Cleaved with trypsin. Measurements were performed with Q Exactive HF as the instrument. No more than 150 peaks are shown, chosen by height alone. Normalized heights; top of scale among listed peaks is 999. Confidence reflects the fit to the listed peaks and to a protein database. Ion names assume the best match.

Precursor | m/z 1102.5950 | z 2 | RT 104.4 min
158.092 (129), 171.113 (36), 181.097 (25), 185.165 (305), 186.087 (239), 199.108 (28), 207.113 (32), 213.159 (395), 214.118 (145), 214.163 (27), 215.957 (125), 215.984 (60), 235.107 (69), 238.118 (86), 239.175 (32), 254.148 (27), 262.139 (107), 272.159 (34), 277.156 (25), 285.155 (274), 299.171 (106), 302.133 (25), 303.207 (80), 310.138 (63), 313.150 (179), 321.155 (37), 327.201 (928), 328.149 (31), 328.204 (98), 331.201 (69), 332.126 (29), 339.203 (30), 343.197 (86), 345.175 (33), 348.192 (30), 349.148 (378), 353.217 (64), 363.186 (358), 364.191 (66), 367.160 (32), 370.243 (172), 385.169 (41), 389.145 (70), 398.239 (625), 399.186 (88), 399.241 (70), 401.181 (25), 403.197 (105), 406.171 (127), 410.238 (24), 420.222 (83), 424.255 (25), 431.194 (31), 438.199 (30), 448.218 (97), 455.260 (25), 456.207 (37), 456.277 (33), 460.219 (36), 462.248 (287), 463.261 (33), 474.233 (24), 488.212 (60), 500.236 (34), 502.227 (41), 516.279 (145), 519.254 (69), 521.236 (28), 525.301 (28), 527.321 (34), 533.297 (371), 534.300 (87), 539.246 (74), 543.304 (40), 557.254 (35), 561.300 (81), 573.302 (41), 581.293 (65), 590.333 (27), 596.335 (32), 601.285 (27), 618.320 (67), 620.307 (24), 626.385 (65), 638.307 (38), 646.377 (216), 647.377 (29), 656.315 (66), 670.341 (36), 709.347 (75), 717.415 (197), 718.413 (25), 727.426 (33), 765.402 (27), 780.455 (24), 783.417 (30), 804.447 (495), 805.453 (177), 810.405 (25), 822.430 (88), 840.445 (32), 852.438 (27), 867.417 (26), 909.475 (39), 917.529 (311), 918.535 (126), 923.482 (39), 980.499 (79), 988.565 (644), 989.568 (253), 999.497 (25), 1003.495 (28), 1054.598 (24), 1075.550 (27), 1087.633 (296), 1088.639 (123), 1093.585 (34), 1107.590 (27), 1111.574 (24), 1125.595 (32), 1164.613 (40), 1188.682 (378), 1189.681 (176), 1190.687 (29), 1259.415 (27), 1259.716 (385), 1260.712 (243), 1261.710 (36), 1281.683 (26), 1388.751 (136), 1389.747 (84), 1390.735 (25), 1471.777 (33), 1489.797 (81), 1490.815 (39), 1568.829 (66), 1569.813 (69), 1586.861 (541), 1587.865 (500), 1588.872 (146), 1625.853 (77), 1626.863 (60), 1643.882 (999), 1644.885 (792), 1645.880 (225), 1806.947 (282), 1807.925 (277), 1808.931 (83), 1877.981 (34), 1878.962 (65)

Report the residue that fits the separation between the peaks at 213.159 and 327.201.
The separation is 114.042, consistent with asparagine (N) at residue mass 114.043.

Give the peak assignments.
{"1643.882": "y17", "327.201": "b3", "1644.885": "y17 isotope", "988.565": "y10", "398.239": "b4", "1586.861": "y16", "1587.865": "y16 isotope", "804.447": "y8", "213.159": "b2", "1259.716": "y13", "349.148": "internal-NAY", "1188.682": "y12", "533.297": "y5", "363.186": "y3", "917.529": "y9", "185.165": "a2", "1087.633": "y11", "1806.947": "y18", "285.155": "internal-VNA", "989.568": "y10 isotope", "1260.712": "y13 isotope", "186.087": "internal-NA", "1645.880": "y17 2nd isotope", "646.377": "y6", "717.415": "y7", "805.453": "y8 isotope", "1189.681": "y12 isotope", "370.243": "a4", "1588.872": "y16 2nd isotope", "214.118": "internal-VN", "1388.751": "y14", "158.092": "internal-NA-CO", "406.171": "internal-NAYG", "918.535": "y9 isotope", "1088.639": "y11 isotope", "262.139": "y2", "328.204": "b3 isotope", "448.218": "internal-VNAY", "399.186": "internal-PTEA", "534.300": "y5 isotope", "343.197": "internal-ATVA", "1389.747": "y14 isotope", "1489.797": "y15", "561.300": "b5", "1625.853": "y17-H2O", "399.241": "b4 isotope", "235.107": "internal-AY", "618.320": "b6", "364.191": "y3 isotope", "310.138": "internal-PTE-H2O", "1626.863": "y17-H2O isotope", "385.169": "internal-GPTE", "1261.710": "y13 2nd isotope", "171.113": "internal-VA", "1877.981": "y19", "500.236": "internal-PTEAT", "272.159": "internal-ATV", "1093.585": "precursor-H2O²⁺", "345.175": "y3-H2O", "207.113": "internal-AY-CO", "328.149": "internal-PTE", "1190.687": "y12 2nd isotope", "647.377": "y6 isotope", "199.108": "internal-PT", "254.148": "internal-ATV-H2O", "214.163": "b2 isotope", "590.333": "a6", "718.413": "y7 isotope", "302.133": "internal-TEA", "181.097": "internal-PT-H2O"}

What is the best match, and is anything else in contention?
{"IVNAYGPTEATVALSALAVTDK": "99%"}